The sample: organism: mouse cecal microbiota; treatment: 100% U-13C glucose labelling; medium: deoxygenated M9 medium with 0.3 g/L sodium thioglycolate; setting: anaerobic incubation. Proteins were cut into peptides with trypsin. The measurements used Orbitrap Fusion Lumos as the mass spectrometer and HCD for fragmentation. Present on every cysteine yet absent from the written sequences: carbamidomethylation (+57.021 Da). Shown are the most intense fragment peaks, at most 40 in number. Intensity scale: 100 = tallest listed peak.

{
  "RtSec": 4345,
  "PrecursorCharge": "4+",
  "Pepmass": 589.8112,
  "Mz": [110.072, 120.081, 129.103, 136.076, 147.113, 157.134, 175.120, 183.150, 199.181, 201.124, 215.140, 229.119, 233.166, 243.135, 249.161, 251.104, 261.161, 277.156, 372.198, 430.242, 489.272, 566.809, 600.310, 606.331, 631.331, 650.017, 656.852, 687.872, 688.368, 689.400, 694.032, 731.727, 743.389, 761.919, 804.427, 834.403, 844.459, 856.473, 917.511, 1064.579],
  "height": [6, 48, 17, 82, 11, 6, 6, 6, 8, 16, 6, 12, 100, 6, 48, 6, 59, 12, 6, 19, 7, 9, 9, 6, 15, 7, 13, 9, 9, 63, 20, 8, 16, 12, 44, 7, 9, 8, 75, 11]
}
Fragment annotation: 147.11 is y1+ +K, 606.33 is y5+, 743.39 is y6+ +H, 372.20 is y6++, 856.47 is y7+ +I, 600.31 is y10++ +DDI, 656.85 is y11++ +I, 761.92 is y13++ +PL, 694.03 is y18+++, 731.73 is y19+++ +L, 277.16 is b2+ +YL, 834.40 is b7+, 129.10 is y1-H2O+, 249.16 is a2+, 110.07 is H immonium, 136.08 is Y immonium
Top candidate: YLDQGKEPLIDDIIHLNTMK - very likely, 90%
Mods: none
Chemical formula: C105H170N26O33S
Intensity explained: 34%
Observed mass: 2355.216 Da
Probable second peptide in the scan: LFIDPQGLFK, 2+, precursor 589.33. Ions: 261.16 is b2+, 489.27 is b4+, 689.40 is y6+, 804.43 is y7+, 917.51 is y8+, 1064.58 is y9+